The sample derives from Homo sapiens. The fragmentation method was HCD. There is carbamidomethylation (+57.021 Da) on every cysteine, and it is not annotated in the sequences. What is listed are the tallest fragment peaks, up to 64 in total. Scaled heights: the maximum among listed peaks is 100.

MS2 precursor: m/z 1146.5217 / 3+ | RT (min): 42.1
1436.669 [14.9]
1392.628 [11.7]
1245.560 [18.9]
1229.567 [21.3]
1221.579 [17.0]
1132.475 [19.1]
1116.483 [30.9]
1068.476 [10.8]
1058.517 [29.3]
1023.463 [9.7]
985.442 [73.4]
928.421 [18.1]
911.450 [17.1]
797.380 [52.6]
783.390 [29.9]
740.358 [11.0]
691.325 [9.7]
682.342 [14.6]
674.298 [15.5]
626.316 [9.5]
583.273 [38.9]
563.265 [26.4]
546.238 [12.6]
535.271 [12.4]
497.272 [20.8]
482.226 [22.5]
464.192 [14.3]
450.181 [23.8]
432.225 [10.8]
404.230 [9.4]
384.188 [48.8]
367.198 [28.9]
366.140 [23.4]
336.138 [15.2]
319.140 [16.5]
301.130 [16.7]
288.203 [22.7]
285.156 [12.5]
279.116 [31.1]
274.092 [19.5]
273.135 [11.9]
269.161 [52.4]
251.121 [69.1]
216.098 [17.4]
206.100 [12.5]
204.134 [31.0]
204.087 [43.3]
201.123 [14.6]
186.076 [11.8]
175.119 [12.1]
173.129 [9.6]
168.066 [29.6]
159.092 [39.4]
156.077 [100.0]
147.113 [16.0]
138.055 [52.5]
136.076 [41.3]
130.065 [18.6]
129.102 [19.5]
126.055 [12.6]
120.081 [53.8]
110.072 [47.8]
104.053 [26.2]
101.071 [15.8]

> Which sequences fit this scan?
MFGNLQGLTM[+15.9949]HVGDEVNWYLMGMGNEIDLH (98%)

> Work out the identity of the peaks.
156.077 [y1] | 269.161 [y2] | 384.188 [y3] | 497.272 [y4] | 626.316 [y5] | 740.358 [y6] | 797.380 [y7] | 928.421 [y8] | 985.442 [y9] | 1116.483 [y10] | 1229.567 [y11] | 1392.628 [y12] | 279.116 [b2] | 336.138 [b3] | 450.181 [b4] | 563.265 [b5] | 691.325 [b6] | 1023.463 [b18 2+] | 546.238 [b5-NH3] | 674.298 [b6-NH3] | 251.121 [a2] | 535.271 [a5] | 273.135 [int(NW-CO)] | 285.156 [int(GNL)] | 301.130 [int(NW)] | 319.140 [int(FGN)] | 432.225 [int(FGNL)] | 464.192 [int(NWY)] | 101.071 [Q immonium] | 104.053 [M immonium] | 110.072 [H immonium] | 120.081 [F immonium] | 136.076 [Y immonium] | 159.092 [W immonium]

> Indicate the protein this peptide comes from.
Ceruloplasmin (CP, P00450), residues 965 to 994.

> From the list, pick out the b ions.
b2, b3, b4, b5, b6 and b18.

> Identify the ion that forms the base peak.
m/z 156.077 = y1; the last residue (H), charge 1+.

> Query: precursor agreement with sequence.
A theoretical m/z of 1146.5189 puts the error at +2.4 ppm.